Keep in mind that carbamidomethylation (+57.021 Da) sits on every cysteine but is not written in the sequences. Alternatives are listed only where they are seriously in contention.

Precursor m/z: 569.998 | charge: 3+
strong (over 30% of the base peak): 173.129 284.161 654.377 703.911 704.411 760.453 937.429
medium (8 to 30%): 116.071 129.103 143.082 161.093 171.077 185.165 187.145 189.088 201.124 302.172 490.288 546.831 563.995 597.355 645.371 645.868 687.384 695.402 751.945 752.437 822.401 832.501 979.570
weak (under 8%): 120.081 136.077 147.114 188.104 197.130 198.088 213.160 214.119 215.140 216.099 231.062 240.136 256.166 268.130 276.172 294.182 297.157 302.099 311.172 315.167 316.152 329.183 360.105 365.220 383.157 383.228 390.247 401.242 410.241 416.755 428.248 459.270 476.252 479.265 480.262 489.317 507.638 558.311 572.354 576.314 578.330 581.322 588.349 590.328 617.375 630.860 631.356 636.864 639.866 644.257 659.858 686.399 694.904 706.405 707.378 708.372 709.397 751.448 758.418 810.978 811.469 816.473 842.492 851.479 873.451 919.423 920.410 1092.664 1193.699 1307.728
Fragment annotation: 120.081 imm F; 129.103 y1-H2O; 147.114 y1; 161.093 a2; 171.077 b2-H2O; 185.165 internal LV-CO; 187.145 internal TL-CO; 188.104 internal NT-CO; 189.088 b2; 197.130 internal TL-H2O; 198.088 internal NT-H2O; 213.160 internal LV; 214.119 internal VN; 215.140 internal TL; 216.099 internal NT; 276.172 internal FK; 284.161 b3-H2O; 297.157 internal VNT-H2O; 302.172 b3; 311.172 internal NTL-H2O; 315.167 internal VNT; 329.183 internal NTL; 383.228 b4-H2O; 390.247 y3; 401.242 b4; 416.755 y7 2+; 476.252 internal NTLF; 489.317 y4; 490.288 y8 2+; 546.831 y9 2+; 563.995 precursor-H2O 3+; 588.349 y10-H2O 2+; 597.355 y10 2+; 617.375 y5; 645.371 y11-H2O 2+; 645.868 y11-NH3 2+; 654.377 y11 2+; 686.399 y6-H2O; 687.384 y6-NH3; 694.904 y12-H2O 2+; 695.402 y12-NH3 2+; 703.911 y12 2+; 704.411 y6; 751.448 y13-H2O 2+; 751.945 y13-NH3 2+; 760.453 y13 2+; 810.978 y14 2+; 832.501 y7; 979.570 y8; 1092.664 y9; 1193.699 y10
Potential peptides:
* STLVNTLFKSQVSRK	0.99
Formula: C75H130N22O23
Backbone bonds with an ion: 13 of 14
From protein: Neuronal-specific septin-3 (SEPTIN3, Q9UH03)
Position in protein: 75-89
Measured neutral mass: 1706.972 Da
Stretches of unproven order: S13-R14
Likely also present: SLDDEVNAFK (2+, m/z 569.28): 201.124 b2; 294.182 y2; 316.152 b3; 365.220 y3; 479.265 y4; 578.330 y5; 707.378 y6; 822.401 y7; 937.429 y8

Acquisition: Species: Homo sapiens. Enzyme: trypsin. Fragmentation type: HCD.